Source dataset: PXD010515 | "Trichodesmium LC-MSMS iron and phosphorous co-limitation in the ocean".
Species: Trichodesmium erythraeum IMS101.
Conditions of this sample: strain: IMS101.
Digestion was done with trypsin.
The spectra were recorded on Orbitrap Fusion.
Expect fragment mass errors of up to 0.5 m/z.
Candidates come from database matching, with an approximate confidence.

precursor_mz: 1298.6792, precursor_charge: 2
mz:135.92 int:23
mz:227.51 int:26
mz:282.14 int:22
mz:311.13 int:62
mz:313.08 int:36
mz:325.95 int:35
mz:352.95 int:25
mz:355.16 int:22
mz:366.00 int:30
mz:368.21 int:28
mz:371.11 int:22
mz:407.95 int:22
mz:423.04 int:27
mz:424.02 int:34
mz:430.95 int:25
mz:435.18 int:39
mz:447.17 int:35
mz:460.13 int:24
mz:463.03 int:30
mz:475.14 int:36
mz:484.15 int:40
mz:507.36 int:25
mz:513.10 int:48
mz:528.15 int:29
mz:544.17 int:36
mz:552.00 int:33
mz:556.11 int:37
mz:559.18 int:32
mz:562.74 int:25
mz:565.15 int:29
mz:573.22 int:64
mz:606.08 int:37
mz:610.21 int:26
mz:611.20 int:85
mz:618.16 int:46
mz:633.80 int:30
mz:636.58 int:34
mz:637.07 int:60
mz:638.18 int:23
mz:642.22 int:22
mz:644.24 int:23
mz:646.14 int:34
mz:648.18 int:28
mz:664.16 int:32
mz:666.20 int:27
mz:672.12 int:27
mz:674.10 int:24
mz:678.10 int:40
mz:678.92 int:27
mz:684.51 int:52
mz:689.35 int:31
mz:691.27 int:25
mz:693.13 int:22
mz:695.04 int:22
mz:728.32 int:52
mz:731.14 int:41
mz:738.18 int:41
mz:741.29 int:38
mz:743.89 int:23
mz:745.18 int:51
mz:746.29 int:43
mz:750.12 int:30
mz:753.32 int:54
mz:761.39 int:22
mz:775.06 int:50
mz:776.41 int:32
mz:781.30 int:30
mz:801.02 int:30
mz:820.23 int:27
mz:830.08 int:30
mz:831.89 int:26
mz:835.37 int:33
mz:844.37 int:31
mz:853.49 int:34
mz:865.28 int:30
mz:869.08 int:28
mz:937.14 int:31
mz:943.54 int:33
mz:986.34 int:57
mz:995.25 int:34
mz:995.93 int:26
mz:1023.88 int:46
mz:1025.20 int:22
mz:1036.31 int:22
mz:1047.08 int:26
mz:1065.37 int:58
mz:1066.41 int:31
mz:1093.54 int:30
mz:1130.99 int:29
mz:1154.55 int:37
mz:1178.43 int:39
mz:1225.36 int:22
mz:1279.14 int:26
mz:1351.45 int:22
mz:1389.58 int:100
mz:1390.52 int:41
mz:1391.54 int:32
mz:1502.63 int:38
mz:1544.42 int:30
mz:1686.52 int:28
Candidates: {"VAGTVDGYFLALPNLPNTFMASVAK": "highly likely"}
Modifications: none
Elemental formula: C120H186N28O34S
Error: +1.2 ppm
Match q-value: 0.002
Taxon: Trichodesmium erythraeum
Measured neutral mass: 2595.344 Da
Explained peaks: 475.14 is y5; 606.08 is y6; 753.32 is y7; 1065.37 is y10; 1178.43 is y11; 1389.58 is y13; 1502.63 is y14; 311.13 is b4-H2O; 745.18 is b8-H2O; 135.92 is Imm-Y; 1066.41 is y10+i; 1390.52 is y13+i